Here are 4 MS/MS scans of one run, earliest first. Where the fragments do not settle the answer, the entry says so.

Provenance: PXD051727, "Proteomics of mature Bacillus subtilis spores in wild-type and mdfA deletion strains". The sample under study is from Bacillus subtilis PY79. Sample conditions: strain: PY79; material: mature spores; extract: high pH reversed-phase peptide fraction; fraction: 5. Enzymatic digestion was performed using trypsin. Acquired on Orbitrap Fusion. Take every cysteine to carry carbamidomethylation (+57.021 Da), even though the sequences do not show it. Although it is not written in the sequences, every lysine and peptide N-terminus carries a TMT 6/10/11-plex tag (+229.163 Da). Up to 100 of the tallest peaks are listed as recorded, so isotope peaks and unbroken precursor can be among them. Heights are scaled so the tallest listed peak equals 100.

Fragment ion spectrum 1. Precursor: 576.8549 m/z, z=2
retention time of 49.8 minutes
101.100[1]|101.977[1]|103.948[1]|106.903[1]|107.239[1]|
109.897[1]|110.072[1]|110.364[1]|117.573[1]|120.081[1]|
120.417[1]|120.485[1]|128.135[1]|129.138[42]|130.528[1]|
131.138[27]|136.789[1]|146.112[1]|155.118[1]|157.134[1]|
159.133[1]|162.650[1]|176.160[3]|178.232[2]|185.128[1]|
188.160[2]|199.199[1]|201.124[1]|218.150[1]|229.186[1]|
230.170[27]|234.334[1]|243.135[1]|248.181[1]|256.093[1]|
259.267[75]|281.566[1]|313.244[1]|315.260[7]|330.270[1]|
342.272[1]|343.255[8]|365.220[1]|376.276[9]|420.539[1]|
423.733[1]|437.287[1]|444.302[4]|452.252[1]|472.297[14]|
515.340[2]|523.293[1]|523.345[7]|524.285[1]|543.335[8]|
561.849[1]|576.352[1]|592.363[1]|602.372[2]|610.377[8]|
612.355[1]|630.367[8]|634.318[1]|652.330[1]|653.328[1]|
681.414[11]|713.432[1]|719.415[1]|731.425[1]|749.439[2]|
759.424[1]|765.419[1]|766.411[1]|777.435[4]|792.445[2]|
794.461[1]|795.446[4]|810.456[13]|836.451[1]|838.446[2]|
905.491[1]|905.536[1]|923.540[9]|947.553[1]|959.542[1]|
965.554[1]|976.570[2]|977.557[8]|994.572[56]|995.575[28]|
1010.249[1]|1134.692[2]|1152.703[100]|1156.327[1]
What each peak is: -
Proposed peptide: unidentified

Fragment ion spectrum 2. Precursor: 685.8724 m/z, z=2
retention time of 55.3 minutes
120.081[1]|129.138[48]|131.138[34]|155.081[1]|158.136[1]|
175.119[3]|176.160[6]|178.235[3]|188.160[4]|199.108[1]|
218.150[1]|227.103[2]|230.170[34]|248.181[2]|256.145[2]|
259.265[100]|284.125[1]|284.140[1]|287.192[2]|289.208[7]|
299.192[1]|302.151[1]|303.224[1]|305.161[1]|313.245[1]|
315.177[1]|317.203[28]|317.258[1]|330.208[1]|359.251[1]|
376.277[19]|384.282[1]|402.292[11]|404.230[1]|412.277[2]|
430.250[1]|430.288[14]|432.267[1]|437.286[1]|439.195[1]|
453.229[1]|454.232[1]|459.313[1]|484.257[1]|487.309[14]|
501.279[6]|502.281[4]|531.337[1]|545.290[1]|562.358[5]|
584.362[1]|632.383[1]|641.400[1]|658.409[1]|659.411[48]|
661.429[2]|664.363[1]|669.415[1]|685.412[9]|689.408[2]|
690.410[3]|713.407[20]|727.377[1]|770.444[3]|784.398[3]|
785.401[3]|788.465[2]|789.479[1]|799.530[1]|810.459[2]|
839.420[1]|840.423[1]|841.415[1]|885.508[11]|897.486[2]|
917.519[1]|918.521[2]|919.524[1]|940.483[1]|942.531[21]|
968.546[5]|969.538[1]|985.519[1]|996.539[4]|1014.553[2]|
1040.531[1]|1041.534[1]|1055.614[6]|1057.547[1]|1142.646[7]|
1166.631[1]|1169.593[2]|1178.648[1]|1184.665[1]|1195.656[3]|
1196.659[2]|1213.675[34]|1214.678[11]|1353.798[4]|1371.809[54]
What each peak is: -
Proposed peptide: unassigned

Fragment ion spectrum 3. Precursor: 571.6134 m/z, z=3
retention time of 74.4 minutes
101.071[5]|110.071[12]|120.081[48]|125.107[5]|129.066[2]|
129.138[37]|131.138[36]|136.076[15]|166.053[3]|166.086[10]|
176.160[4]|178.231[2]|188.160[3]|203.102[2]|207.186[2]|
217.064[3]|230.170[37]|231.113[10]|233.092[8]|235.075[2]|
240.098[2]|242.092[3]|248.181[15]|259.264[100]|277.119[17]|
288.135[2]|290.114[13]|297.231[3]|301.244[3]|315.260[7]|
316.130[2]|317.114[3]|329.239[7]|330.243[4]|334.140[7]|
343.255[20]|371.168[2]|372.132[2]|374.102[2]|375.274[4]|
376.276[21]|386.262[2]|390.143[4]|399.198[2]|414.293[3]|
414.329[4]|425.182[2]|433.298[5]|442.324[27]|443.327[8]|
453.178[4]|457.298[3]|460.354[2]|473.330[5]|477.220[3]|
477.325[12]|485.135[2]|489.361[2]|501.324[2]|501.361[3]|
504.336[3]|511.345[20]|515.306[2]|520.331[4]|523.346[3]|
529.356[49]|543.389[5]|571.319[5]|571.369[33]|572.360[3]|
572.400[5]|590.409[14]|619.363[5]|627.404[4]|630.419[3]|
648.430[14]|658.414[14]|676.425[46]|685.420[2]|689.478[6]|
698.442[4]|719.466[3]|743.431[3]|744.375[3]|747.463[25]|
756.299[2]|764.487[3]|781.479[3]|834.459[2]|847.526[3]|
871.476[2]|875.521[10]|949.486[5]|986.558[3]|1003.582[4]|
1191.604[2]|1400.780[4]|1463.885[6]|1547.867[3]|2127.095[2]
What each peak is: -
Proposed peptide: no confident match

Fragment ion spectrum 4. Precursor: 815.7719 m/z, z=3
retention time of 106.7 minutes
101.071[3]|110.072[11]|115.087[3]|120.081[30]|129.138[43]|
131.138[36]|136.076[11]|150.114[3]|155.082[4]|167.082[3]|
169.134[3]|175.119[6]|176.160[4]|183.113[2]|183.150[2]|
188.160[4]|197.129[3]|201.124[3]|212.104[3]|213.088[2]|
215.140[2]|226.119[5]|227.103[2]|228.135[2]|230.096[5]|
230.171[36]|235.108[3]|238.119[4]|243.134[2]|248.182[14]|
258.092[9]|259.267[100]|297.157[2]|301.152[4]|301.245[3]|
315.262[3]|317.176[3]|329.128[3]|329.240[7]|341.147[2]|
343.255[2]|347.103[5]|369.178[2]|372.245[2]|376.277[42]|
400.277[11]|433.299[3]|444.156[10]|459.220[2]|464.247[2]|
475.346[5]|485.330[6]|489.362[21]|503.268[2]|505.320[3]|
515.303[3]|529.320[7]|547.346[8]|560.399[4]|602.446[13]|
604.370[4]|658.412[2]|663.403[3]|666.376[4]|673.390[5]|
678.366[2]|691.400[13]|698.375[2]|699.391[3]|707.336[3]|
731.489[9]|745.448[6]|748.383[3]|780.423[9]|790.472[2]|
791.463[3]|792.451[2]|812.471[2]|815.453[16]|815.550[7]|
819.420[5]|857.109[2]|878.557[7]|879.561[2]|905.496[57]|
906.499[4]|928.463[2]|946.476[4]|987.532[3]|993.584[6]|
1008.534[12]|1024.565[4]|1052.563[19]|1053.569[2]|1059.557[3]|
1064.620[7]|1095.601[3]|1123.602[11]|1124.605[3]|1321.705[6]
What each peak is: -
Proposed peptide: unassigned
Seems to contain ions of: VAFGSVDFAPCADFELLK (3+, m/z 815.44): y1 376.277, b2 400.277, y2 489.362, b3 547.346, y3 602.446, b4 604.370, b5 691.400, y4 731.489, b6 790.472, y5 878.557, b7 905.496, y6 993.584, b8 1052.563, y7 1064.620, b9 1123.602, y9 1321.705